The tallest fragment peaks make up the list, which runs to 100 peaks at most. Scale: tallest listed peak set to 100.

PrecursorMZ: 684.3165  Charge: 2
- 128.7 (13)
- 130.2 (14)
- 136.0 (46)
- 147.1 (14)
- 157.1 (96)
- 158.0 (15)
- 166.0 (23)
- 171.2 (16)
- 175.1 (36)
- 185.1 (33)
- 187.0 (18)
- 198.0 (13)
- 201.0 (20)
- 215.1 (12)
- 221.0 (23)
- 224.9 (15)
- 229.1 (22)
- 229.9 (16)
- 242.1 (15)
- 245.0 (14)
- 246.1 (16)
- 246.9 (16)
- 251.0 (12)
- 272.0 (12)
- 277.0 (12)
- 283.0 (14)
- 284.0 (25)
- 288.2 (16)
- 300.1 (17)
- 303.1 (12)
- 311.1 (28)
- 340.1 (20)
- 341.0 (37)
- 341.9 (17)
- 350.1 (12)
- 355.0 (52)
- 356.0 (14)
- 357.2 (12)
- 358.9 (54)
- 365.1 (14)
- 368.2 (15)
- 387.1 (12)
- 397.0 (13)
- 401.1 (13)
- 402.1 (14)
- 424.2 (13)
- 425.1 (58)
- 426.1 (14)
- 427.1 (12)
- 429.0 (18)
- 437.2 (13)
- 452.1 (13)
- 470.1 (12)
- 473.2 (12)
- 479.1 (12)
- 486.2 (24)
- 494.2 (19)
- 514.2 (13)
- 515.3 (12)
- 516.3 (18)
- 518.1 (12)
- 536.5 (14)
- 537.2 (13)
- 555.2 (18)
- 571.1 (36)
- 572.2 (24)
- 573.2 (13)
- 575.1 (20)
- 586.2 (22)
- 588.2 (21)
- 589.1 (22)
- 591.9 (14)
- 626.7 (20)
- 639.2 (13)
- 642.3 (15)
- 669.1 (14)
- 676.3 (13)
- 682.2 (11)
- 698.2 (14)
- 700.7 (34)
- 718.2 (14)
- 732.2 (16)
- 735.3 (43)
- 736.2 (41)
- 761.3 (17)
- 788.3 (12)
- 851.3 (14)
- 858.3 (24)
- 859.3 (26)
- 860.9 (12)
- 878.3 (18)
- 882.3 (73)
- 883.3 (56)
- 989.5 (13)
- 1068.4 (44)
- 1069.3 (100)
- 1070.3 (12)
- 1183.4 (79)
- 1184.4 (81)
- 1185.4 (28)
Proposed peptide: ALDGEFYFYSR (high)
PTMs: none
Elemental formula: C65H86N14O19
Monoisotopic mass: 1366.6194 Da
Intensity explained: 29%
Protein: Peptidase S9, prolyl oligopeptidase active site region (Tery_1371, Q115Z2)
Order taken from the database: A1-L2, G4-E5, Y9-S10
Labelled peaks: a2 at 157.1, y9 at 1183.4, y6 at 882.3, y3 at 425.1, imm. Y at 136.0, y8 at 1068.4, y5 at 735.3, y1 at 175.1, b2 at 185.1, y4 at 572.2, b5 at 486.2, y4-NH3 at 555.2, b3 at 300.1, y5++ at 368.2, y3 13C at 426.1, y2-NH3 at 245.0, y5-NH3 at 718.2, a3 at 272.0

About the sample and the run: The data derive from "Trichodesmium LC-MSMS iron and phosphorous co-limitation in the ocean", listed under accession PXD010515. Material from Trichodesmium erythraeum IMS101 was analysed. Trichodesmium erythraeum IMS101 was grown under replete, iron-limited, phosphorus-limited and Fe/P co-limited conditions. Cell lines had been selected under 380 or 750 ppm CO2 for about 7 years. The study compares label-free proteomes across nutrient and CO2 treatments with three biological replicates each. Conditions of this sample: strain: IMS101. Proteolytic enzyme: trypsin. Tandem mass spectra were obtained on Orbitrap Fusion. MS2 resolution: low (0.5 m/z tolerance).